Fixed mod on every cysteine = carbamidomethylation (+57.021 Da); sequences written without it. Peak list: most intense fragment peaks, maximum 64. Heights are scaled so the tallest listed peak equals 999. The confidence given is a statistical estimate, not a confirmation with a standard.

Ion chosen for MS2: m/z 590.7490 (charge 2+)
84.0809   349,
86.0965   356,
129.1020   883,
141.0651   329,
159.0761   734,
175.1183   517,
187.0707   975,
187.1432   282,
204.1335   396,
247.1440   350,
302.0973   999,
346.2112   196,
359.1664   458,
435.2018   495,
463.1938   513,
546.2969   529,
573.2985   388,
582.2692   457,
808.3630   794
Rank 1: GEDAPEFCQK
Certainty: confident
Alternative assignments: none
Formula: C49H73N13O19S
Precursor mass error: -2.7 ppm
Explained intensity: 57%
Residues the ladder does not order: G1-E2, P5-E6, C8-K10
Peak labels:
ion	m/z
immonium K-NH3	84.08
y1-H2O	129.10
a2	159.08
b2	187.07
b3	302.10
y3	435.20
y4	582.27
y6	808.36

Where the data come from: The sample comes from Bos taurus. Experimental condition: strain: TBL20 (BL20 infected with Theileria annulata Hissar); material: extracellular vesicles from culture supernatant; treatment: Theileria annulata infection; time: 12 hours conditioning; medium: RPMI with 20% EV-depleted fetal calf serum; extract: ultracentrifugation EV pellet, tryptic digest. The proteins underwent trypsin digestion. The experiment used Q Exactive as its mass spectrometer.